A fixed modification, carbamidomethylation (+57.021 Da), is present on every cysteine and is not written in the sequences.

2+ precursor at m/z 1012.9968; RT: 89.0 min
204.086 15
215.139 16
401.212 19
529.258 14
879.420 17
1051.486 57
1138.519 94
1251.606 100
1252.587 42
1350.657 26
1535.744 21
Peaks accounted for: 879.420 (y8), 1051.486 (y10), 1138.519 (y11), 1251.606 (y12), 1350.657 (y13), 1535.744 (y15), 215.139 (b2), 529.258 (b6-H2O)
Suggested sequence: TLTSSGQVISGDACIATSTR (fairly confident, 90%)
Modifications: only the fixed ones | Chemical formula: C81H141N25O33S | Monoisotopic mass: 2023.9844 Da | Precursor error: -2.7 ppm | Explained intensity: 82% | Cleavages seen: 7 of 19 | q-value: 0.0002 | Order not fixed by the main ion series: T1-L2, T3-S5, G6-Q7, G11-D12, A13-R20

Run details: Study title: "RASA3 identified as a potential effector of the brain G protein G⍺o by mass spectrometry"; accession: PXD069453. The sample derives from Mus musculus. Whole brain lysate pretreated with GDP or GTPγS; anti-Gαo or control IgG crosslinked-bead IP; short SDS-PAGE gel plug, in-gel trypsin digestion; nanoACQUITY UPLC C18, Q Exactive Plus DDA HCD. The sample: material: whole brain lysate immunoprecipitate; treatment: control IgG IP; extract: gel plug in-gel tryptic digest. Proteins were subjected to digestion with trypsin. Instrument used: Q Exactive Plus.